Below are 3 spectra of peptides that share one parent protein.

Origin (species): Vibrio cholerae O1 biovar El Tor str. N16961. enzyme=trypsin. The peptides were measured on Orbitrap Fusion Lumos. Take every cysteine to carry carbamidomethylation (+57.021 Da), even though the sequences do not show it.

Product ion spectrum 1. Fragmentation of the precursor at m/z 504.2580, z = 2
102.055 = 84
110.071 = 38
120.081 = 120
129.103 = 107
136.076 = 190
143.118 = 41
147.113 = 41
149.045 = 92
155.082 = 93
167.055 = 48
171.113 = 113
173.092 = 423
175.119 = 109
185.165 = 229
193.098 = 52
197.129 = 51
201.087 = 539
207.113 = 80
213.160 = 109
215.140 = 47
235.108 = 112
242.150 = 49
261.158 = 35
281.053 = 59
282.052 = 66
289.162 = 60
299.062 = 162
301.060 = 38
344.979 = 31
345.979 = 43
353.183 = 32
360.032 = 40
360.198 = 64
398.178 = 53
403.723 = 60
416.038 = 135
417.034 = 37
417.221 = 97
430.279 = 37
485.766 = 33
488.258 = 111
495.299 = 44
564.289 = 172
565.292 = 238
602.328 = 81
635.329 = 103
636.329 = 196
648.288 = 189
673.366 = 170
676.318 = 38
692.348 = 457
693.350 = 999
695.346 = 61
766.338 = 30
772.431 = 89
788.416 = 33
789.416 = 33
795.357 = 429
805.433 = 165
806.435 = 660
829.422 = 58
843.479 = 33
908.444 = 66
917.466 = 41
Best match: VLFCQGGAR
P(correct): 99%
Also possible: none
Labelled peaks: 120.081 -> imm. F | 175.119 -> y1 | 185.165 -> a2 | 213.160 -> b2 | 360.198 -> y4 | 398.178 -> y7 2+ | 488.258 -> y5 | 648.288 -> y6 | 795.357 -> y7 | 908.444 -> y8
Further peaks fit a co-eluting peptide: AELGAFQNR (2+), giving 201.087 -> b2 | 289.162 -> y2 | 417.221 -> y3 | 564.289 -> y4 | 635.329 -> y5 | 692.348 -> y6 | 805.433 -> y7

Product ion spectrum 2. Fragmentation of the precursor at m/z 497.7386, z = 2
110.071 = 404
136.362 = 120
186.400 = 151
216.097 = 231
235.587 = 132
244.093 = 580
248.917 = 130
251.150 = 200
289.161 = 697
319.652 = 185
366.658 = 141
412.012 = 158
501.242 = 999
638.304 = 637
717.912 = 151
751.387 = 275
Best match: NEIHPDNR
P(correct): 99%
Also possible: none
Labelled peaks: 110.071 -> imm. H | 216.097 -> a2 | 244.093 -> b2 | 251.150 -> int(IH) | 289.161 -> y2 | 319.652 -> y5 2+ | 501.242 -> y4 | 638.304 -> y5 | 751.387 -> y6

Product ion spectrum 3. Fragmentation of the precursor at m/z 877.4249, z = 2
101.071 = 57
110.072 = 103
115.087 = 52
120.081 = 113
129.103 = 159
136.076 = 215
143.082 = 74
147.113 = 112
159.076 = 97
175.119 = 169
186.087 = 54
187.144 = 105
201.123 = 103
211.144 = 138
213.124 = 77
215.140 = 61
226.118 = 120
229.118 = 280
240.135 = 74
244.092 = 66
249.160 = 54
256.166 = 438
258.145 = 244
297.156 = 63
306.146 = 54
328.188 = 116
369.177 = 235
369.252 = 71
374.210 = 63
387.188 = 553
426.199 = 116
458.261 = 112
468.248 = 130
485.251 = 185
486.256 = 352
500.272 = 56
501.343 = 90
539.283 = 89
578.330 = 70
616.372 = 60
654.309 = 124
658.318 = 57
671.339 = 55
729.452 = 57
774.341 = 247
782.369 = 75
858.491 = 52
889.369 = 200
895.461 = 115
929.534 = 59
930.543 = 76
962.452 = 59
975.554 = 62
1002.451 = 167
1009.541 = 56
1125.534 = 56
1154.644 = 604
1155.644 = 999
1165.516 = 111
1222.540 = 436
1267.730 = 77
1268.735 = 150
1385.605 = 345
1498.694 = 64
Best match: AALLYGYIDSSDFYR
P(correct): 99%
Also possible: none
Labelled peaks: 115.087 -> a2 | 120.081 -> imm. F | 136.076 -> imm. Y | 143.082 -> b2 | 175.119 -> y1 | 256.166 -> b3 | 369.252 -> b4 | 485.251 -> y3 | 774.341 -> y6 | 889.369 -> y7 | 1002.451 -> y8 | 1165.516 -> y9 | 1222.540 -> y10 | 1385.605 -> y11 | 1498.694 -> y12

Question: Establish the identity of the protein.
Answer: Phosphoserine aminotransferase (serC, Q9KSU7).

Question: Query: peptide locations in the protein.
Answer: VLFCQGGAR (73-81), AALLYGYIDSSDFYR (275-289), NEIHPDNR (290-297).

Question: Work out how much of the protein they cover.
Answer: 32 of 364 residues, which is 9%.